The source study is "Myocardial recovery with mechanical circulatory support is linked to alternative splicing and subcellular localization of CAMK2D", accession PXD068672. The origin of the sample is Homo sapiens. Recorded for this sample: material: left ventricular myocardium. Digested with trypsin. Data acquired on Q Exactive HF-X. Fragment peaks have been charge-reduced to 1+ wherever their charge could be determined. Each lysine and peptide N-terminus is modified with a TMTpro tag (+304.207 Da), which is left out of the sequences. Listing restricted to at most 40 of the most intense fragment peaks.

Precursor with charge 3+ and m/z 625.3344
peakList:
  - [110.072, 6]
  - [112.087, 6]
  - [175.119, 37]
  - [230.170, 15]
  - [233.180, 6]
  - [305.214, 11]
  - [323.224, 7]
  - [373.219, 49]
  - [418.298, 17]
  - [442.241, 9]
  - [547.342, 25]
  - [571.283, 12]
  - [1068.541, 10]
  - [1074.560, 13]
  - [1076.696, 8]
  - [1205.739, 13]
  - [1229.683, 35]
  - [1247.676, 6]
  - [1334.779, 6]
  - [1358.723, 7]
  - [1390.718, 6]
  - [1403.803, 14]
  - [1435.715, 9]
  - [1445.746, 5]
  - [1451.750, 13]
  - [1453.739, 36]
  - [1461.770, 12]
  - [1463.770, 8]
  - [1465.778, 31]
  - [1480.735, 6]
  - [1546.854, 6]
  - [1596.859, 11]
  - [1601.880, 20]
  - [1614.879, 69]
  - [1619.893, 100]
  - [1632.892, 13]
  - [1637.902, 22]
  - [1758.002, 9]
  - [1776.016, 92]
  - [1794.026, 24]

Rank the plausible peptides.
LEPKEES[+79.9663]PTR
Confidence: 99%
Close rivals: -

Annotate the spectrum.
175.119 → y1
373.219 → y3
418.298 → b1
547.342 → b2
1076.696 → b4
1205.739 → b5
1334.779 → b6
442.241 → y4-H3PO4
571.283 → y5-H3PO4
1229.683 → y8-H3PO4
1358.723 → y9-H3PO4
1403.803 → b7-H3PO4
112.087 → immonium R-NH3
305.214 → whole tag

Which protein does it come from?
NAD-dependent protein deacylase sirtuin-6 (SIRT6, Q8N6T7), residues 297 to 306.

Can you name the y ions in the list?
y1 and y3.